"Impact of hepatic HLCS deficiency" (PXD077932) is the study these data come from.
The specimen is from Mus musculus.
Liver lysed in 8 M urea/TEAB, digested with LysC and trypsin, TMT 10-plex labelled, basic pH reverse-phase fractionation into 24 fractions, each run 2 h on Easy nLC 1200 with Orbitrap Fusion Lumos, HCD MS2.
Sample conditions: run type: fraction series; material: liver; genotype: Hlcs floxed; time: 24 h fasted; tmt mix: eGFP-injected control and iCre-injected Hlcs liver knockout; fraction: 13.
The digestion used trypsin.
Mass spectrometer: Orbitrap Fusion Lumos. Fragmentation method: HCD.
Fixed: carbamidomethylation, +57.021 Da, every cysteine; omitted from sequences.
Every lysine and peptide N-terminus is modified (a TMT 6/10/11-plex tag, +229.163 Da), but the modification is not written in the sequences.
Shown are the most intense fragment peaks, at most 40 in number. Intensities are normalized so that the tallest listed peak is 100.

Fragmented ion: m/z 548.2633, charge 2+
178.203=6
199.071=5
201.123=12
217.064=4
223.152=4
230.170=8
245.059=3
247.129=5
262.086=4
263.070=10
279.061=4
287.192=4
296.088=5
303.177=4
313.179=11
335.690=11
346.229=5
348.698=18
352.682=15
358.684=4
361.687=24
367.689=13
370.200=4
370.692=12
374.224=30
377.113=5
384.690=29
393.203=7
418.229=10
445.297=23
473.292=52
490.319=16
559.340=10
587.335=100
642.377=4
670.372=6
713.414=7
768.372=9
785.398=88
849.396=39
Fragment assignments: {"587.335": "b4", "785.398": "b6-CH4SO", "473.292": "b3", "849.396": "b6", "374.224": "b2", "445.297": "a3", "559.340": "a4", "263.070": "M(ox)D internal", "230.170": "intact tag", "670.372": "b5-CH4SO", "247.129": "y2", "377.113": "NM(ox)D internal", "346.229": "a2", "262.086": "NM(ox) internal", "287.192": "b1"}
First choice: GSVNM(ox)DLD 0.98
PTMs: oxidation on M5
Theoretical neutral mass: 1094.5117 Da
Mass error: +0.3 ppm
Share of listed intensity explained: 62%
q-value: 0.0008
Organism: Mus musculus
Neutral mass: 1094.512 Da